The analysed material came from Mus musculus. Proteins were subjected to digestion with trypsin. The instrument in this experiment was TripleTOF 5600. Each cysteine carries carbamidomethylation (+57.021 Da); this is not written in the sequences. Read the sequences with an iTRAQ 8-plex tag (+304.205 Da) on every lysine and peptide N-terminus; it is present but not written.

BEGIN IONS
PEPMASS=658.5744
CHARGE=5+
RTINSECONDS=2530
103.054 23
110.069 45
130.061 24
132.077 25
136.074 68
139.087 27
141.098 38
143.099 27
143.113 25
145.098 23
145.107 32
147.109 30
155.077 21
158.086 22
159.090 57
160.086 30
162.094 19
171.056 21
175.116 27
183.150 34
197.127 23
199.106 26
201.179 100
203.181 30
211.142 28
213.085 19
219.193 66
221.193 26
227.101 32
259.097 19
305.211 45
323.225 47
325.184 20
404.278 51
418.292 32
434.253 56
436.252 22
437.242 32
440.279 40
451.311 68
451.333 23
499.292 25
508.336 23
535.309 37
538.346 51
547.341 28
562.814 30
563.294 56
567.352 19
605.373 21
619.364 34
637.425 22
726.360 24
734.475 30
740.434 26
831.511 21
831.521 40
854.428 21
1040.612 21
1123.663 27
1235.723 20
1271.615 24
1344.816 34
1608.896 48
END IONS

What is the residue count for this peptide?
Its length is 20 residues.

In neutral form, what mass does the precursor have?
It is 3287.836 Da, since (m/z − 1.00728) × 5 gives that value.

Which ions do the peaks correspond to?
451.31 is y1, 538.35 is y2, 637.43 is y3, 734.48 is y4, 831.52 is y5, 434.25 is b1, 562.81 is b4++, 619.36 is b5++, 740.43 is b7++, 1608.90 is b8, 437.24 is PEPL internal, 159.09 is imm(W), 305.21 is intact tag

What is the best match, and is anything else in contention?
EKEELIEEWQPEPLVPPVSK - firm